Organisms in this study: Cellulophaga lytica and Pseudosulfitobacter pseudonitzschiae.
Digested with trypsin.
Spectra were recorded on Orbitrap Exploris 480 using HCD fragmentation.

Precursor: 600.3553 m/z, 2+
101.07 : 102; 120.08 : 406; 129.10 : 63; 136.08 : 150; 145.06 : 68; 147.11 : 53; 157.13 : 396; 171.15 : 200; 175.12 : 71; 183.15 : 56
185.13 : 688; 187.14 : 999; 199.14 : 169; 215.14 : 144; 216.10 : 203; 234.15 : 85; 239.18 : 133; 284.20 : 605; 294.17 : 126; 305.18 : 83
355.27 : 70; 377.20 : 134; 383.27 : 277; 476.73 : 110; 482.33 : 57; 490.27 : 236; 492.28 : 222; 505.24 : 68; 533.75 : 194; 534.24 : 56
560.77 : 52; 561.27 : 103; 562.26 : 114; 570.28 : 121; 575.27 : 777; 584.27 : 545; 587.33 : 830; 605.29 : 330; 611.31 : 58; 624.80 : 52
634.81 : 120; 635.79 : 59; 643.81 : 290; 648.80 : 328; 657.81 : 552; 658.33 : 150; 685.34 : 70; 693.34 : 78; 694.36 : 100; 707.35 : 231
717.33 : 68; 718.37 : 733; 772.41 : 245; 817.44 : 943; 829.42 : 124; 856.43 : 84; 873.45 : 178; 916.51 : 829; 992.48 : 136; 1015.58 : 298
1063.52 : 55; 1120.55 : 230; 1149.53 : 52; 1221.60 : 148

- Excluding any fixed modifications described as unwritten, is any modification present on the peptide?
  No modification to report.

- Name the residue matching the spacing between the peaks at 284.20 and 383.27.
  The residue mass of valine (V) is 99.07, which matches the gap of 99.07.

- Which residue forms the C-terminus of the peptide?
  Lysine, symbol K.

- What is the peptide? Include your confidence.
  ALVVVLDNAASK
Certainty: 99%
Could also be: none close

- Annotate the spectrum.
  * 129.10 = y_1-H2O
* 147.11 = y_1
* 157.13 = a_2
* 185.13 = b_2
* 234.15 = y_2
* 284.20 = b_3
* 305.18 = y_3
* 355.27 = a_4
* 383.27 = b_4
* 605.29 = y_6
* 718.37 = y_7
* 817.44 = y_8
* 916.51 = y_9
* 1015.58 = y_10
Probably mixed in: TISGAFTGAYAEHPFTK, 3+, precursor 599.97. Ions: b_2 215.14, y_4 492.28, y_7 829.42, y_8 992.48, y_9 1063.52, y_10 1120.55, y_11 1221.60